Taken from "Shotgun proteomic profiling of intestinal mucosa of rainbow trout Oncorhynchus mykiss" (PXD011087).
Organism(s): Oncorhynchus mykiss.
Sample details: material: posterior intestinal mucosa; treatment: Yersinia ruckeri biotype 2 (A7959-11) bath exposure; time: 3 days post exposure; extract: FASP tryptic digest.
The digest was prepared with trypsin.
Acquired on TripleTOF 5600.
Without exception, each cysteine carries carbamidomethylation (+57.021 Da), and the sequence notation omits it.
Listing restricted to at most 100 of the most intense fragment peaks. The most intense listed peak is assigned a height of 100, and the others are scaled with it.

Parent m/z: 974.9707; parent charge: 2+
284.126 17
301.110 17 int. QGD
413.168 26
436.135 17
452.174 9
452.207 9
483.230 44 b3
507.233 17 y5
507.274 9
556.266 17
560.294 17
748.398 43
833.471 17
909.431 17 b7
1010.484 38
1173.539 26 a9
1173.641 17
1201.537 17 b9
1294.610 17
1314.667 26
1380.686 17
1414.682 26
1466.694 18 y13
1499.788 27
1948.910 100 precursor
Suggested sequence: YYRPTEVEYLQGDSTK
Posterior probability: 0.90
Modifications: none; Chemical formula: C87H129N21O30; Mass error: +2.8 ppm; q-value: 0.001; Precursor neutral mass: 1947.927 Da